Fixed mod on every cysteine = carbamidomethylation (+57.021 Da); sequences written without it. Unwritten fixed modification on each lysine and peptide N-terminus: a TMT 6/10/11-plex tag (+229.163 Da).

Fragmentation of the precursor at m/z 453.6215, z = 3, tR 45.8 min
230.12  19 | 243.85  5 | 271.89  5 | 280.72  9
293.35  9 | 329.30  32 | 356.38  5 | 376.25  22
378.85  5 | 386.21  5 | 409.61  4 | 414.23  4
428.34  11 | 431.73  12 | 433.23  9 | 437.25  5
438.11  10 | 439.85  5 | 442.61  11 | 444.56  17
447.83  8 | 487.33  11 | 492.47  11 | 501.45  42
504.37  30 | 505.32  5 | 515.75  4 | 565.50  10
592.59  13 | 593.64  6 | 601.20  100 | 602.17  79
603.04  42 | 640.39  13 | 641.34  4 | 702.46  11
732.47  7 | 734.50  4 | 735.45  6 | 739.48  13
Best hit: VGRDVVQK 99%
Chemical formula: C54[13C]8H109N15[15N]2O16
Share of listed intensity explained: 28%
Bond coverage: 7 of 7
Source protein: Myosin-11 (Myh11, O08638)
Position in protein: 403-410
Organism: Mus musculus
Peaks accounted for: 271.89 is b3++, 329.30 is b4++ or b1, 376.25 is y1, 378.85 is b5++, 386.21 is b2, 428.34 is b6++, 447.83 is parent-H2O+++, 487.33 is y6++ or y2-NH3, 492.47 is b7++, 504.37 is y2, 505.32 is y2 isotope, 515.75 is y7++, 640.39 is b4-NH3, 641.34 is b4-NH3 isotope, 702.46 is y4

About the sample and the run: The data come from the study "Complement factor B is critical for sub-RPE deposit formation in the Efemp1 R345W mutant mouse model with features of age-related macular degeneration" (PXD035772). The sample was prepared from Mus musculus. enzyme=trypsin. Spectra from Orbitrap Fusion Lumos, fragmentation method CID. Fragment tolerance: 0.5 m/z.